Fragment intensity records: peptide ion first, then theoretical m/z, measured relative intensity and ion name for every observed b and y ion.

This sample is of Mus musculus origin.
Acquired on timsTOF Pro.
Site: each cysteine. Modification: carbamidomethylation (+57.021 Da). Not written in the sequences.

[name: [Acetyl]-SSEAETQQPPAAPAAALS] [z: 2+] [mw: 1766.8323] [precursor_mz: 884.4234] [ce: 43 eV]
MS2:
  Masse 865.4778, Int. 100 <y10>
  Masse 546.2042, Int. 90 <b5>
  Masse 417.1616, Int. 73 <b4>
  Masse 346.1245, Int. 67 <b3>
  Masse 647.2519, Int. 57 <b6>
  Masse 529.2980, Int. 52 <y6>
  Masse 903.3690, Int. 48 <b8>
  Masse 993.5364, Int. 17 <y11>
  Masse 775.3104, Int. 11 <b7>
$$$$

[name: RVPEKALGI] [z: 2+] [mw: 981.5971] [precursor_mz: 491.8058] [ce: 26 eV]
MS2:
  Masse 482.2722, Int. 100 <b4>
  Masse 794.4883, Int. 95 <b7>
  Masse 610.3671, Int. 90 <b5>
  Masse 681.4042, Int. 71 <b6>
  Masse 373.2445, Int. 53 <y4>
  Masse 302.2074, Int. 52 <y3>
  Masse 353.2296, Int. 47 <b3>
  Masse 851.5098, Int. 47 <b8>
  Masse 501.3395, Int. 32 <y5>
  Masse 727.4349, Int. 8 <y7>
$$$$

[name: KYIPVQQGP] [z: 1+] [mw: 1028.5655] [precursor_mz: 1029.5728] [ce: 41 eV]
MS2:
  Masse 601.3708, Int. 100 <b5>
  Masse 738.4145, Int. 80 <y7>
  Masse 625.3304, Int. 76 <y6>
  Masse 857.4880, Int. 59 <b7>
  Masse 914.5095, Int. 57 <b8>
  Masse 729.4294, Int. 39 <b6>
  Masse 901.4778, Int. 30 <y8>
$$$$

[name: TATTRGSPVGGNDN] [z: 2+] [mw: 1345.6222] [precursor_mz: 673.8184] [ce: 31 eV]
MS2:
  Masse 675.3420, Int. 100 <b7>
  Masse 588.3100, Int. 86 <b6>
  Masse 531.2885, Int. 79 <b5>
  Masse 476.1736, Int. 59 <y5>
  Masse 672.2947, Int. 58 <y7>
  Masse 419.1521, Int. 55 <y4>
  Masse 871.4632, Int. 55 <b9>
  Masse 772.3948, Int. 47 <b8>
  Masse 1073.4971, Int. 43 <y11>
  Masse 985.5062, Int. 41 <b11>
  Masse 928.4847, Int. 36 <b10>
  Masse 362.1306, Int. 17 <y3>
  Masse 1099.5491, Int. 15 <b12>
  Masse 816.3483, Int. 7 <y9>
$$$$

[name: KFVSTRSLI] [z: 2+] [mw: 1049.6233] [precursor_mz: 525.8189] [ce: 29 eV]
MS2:
  Masse 775.4672, Int. 100 <y7>
  Masse 922.5356, Int. 86 <y8>
  Masse 676.3988, Int. 72 <y6>
  Masse 375.2391, Int. 13 <b3>
  Masse 589.3668, Int. 10 <y5>
  Masse 719.4199, Int. 5 <b6>
  Masse 563.3188, Int. 5 <b5>
  Masse 806.4519, Int. 5 <b7>
  Masse 488.3191, Int. 4 <y4>
  Masse 462.2711, Int. 4 <b4>
  Masse 919.5359, Int. 3 <b8>
$$$$

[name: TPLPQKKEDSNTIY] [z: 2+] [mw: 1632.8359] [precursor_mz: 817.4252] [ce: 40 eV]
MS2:
  Masse 537.3031, Int. 100 <b5>
  Masse 396.2129, Int. 69 <y3>
  Masse 295.1652, Int. 68 <y2>
  Masse 1037.5626, Int. 54 <b9>
  Masse 312.1918, Int. 51 <b3>
  Masse 665.3981, Int. 50 <b6>
  Masse 841.3574, Int. 48 <y7>
  Masse 969.4524, Int. 43 <y8>
$$$$

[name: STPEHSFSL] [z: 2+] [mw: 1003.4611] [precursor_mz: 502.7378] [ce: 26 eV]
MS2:
  Masse 816.3887, Int. 100 <y7>
  Masse 552.2413, Int. 13 <b5>
  Masse 590.2933, Int. 12 <y5>
  Masse 639.2733, Int. 12 <b6>
  Masse 873.3737, Int. 11 <b8>
  Masse 719.3359, Int. 8 <y6>
  Masse 453.2344, Int. 8 <y4>
  Masse 786.3417, Int. 8 <b7>
  Masse 917.4363, Int. 5 <y8>
$$$$

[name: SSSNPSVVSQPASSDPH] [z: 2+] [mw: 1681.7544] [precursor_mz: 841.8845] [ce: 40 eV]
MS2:
  Masse 1024.4694, Int. 100 <y10>
  Masse 710.3104, Int. 85 <y7>
  Masse 925.4010, Int. 80 <y9>
  Masse 473.1991, Int. 65 <b5>
  Masse 455.1885, Int. 57 <y4>
  Masse 758.3679, Int. 51 <b8>
  Masse 542.2205, Int. 49 <y5>
  Masse 376.1463, Int. 45 <b4>
  Masse 973.4585, Int. 41 <b10>
  Masse 838.3690, Int. 38 <y8>
  Masse 560.2311, Int. 38 <b6>
  Masse 659.2995, Int. 25 <b7>
  Masse 845.4000, Int. 10 <b9>
$$$$

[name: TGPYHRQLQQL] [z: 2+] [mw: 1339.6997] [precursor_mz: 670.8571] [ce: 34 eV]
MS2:
  Masse 712.3525, Int. 100 <b6>
  Masse 388.2191, Int. 92 <y3>
  Masse 840.4111, Int. 77 <b7>
  Masse 419.1925, Int. 73 <b4>
  Masse 1085.5851, Int. 69 <y8>
  Masse 501.3031, Int. 55 <y4>
  Masse 785.4628, Int. 55 <y6>
  Masse 556.2514, Int. 54 <b5>
  Masse 922.5217, Int. 46 <y7>
  Masse 1081.5537, Int. 33 <b9>
  Masse 629.3617, Int. 32 <y5>
  Masse 953.4952, Int. 19 <b8>
$$$$

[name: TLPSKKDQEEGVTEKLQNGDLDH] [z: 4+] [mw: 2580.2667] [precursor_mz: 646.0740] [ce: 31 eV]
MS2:
  Masse 635.3071, Int. 100 <y11^2>
  Masse 656.8408, Int. 99 <b12^2>
  Masse 684.8413, Int. 97 <y12^2>
  Masse 384.1878, Int. 95 <y3>
  Masse 713.3521, Int. 92 <y13^2>
  Masse 584.7833, Int. 81 <y10^2>
  Masse 607.3066, Int. 80 <b11^2>
  Masse 520.2620, Int. 74 <y9^2>
  Masse 1092.0323, Int. 74 <y19^2>
  Masse 911.4218, Int. 73 <y8>
  Masse 670.2791, Int. 72 <y6>
  Masse 798.3376, Int. 72 <y7>
  Masse 906.4240, Int. 72 <y16^2>
  Masse 963.9374, Int. 70 <y17^2>
  Masse 1039.5167, Int. 70 <y9>
  Masse 1027.5419, Int. 68 <b9>
  Masse 777.8734, Int. 61 <y14^2>
  Masse 898.4993, Int. 59 <b8>
  Masse 556.2361, Int. 54 <y5>
  Masse 842.3947, Int. 54 <y15^2>
  Masse 1027.9849, Int. 54 <y18^2>
  Masse 1099.5504, Int. 50 <b20^2>
  Masse 770.4407, Int. 35 <b7>
  Masse 771.8859, Int. 34 <b14^2>
  Masse 578.7958, Int. 32 <b10^2>
$$$$

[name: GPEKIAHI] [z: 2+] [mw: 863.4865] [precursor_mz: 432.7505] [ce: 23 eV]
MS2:
  Masse 710.4196, Int. 100 <y6>
  Masse 340.1979, Int. 87 <y3>
  Masse 596.3402, Int. 85 <b6>
  Masse 581.3770, Int. 81 <y5>
  Masse 453.2820, Int. 70 <y4>
  Masse 525.3031, Int. 54 <b5>
  Masse 733.3992, Int. 51 <b7>
  Masse 412.2191, Int. 15 <b4>
$$$$

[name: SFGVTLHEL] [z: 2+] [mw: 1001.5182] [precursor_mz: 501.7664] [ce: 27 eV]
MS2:
  Masse 768.4250, Int. 100 <y7>
  Masse 612.3351, Int. 54 <y5>
  Masse 398.2034, Int. 34 <y3>
  Masse 511.2875, Int. 27 <y4>
  Masse 711.4036, Int. 14 <y6>
  Masse 871.4308, Int. 12 <b8>
  Masse 391.1976, Int. 11 <b4>
  Masse 492.2453, Int. 8 <b5>
  Masse 915.4935, Int. 8 <y8>
  Masse 605.3293, Int. 7 <b6>
$$$$

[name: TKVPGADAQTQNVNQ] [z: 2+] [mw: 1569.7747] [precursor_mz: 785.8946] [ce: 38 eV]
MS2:
  Masse 329.2183, Int. 100 <b3>
  Masse 474.2307, Int. 48 <y4>
  Masse 602.2892, Int. 40 <y5>
  Masse 554.3297, Int. 36 <b6>
  Masse 1017.4596, Int. 32 <y9>
  Masse 1097.5586, Int. 29 <b11>
  Masse 868.4523, Int. 21 <b9>
  Masse 969.5000, Int. 21 <b10>
  Masse 740.3937, Int. 20 <b8>
  Masse 669.3566, Int. 19 <b7>
  Masse 360.1878, Int. 17 <y3>
  Masse 902.4326, Int. 9 <y8>
$$$$

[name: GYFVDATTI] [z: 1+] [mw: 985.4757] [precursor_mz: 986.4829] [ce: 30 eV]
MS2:
  Masse 754.3406, Int. 100 <b7>
  Masse 653.2930, Int. 74 <b6>
  Masse 855.3883, Int. 51 <b8>
  Masse 368.1605, Int. 50 <b3>
  Masse 619.3297, Int. 47 <y6>
  Masse 467.2289, Int. 44 <b4>
  Masse 520.2613, Int. 42 <y5>
  Masse 582.2559, Int. 42 <b5>
  Masse 766.3981, Int. 22 <y7>
$$$$